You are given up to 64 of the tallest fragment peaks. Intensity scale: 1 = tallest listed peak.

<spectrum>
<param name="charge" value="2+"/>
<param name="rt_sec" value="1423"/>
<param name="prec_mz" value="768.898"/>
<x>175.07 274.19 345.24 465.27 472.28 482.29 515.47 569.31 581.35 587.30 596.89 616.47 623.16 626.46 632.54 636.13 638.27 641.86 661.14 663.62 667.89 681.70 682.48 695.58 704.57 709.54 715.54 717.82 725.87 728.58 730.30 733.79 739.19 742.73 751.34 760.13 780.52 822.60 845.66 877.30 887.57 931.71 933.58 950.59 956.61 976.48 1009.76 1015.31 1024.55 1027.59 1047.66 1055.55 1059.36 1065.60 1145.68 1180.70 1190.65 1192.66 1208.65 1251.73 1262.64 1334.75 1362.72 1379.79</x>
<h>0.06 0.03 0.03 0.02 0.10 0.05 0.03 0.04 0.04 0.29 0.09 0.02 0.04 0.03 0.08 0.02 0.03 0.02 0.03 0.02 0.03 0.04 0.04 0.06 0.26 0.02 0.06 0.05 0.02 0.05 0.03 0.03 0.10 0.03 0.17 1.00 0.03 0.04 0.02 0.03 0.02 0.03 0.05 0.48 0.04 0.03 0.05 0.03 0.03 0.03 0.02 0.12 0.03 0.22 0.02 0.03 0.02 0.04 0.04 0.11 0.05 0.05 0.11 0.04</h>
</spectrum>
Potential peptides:
  ERADDQQLVHAVR (prob. 0.99)
Molecular formula: C63H105N23O22
Share of listed intensity explained: 69%
Bond coverage: 11 of 12
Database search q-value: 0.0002
Observed mass: 1535.781 Da
Stretches of unproven order: Q7-L8
Marked peaks:
precursor-H2O²⁺	760.13
y8	950.59
b5	587.30
y12²⁺	704.57
y9	1065.60
b9	1055.55
b12	1362.72
y11	1251.73
b4	472.28
b10²⁺	596.89
y1	175.07
y4	482.29
y8-NH3	933.58
a12	1334.75
b8	956.61
b10	1192.66
y7	822.60
b5-H2O	569.31
y5	581.35
y10	1180.70
a9	1027.59
y11²⁺	626.46
y2	274.19
y3	345.24
y9-H2O	1047.66
y4-NH3	465.27

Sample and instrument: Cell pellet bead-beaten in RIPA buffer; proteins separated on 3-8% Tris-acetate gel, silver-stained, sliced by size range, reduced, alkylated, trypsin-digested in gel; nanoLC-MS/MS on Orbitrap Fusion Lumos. Proteolysis was carried out with trypsin. Spectra from Orbitrap Fusion Lumos. Fragments were measured at unit resolution, so match them within 0.5 m/z.